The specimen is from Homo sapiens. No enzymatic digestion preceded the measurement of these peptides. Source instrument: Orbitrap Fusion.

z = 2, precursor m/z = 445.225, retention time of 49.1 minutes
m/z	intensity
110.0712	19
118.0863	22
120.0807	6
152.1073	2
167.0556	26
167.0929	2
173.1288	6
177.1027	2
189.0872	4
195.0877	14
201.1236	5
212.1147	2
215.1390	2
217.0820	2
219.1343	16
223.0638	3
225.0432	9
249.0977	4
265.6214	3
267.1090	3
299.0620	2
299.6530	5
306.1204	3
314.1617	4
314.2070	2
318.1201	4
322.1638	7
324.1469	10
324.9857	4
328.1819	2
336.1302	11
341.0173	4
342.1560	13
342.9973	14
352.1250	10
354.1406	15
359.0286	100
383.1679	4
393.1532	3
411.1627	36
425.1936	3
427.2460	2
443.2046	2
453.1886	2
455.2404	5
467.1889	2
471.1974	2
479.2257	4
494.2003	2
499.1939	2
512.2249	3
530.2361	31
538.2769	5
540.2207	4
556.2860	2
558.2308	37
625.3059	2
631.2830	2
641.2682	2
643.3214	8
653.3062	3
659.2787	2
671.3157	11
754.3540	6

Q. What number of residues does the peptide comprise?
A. 8 residues in total.

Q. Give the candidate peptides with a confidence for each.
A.
1. SEHGFLTV (firm)

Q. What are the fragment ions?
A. 110.0712 = Imm-H | 118.0863 = y1 | 120.0807 = Imm-F | 189.0872 = a2 | 201.1236 = y2-H2O | 217.0820 = b2 | 219.1343 = y2 | 314.2070 = y3-H2O | 328.1819 = y6-H2O++ | 336.1302 = b3-H2O | 342.1560 = int HGF | 354.1406 = b3 | 383.1679 = a4 | 393.1532 = b4-H2O | 411.1627 = b4 | 455.2404 = int HGFL | 471.1974 = int EHGF | 530.2361 = a5 | 540.2207 = b5-H2O | 558.2308 = b5 | 643.3214 = a6 | 653.3062 = b6-H2O | 671.3157 = b6 | 754.3540 = b7-H2O

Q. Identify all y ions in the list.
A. y1 and y2.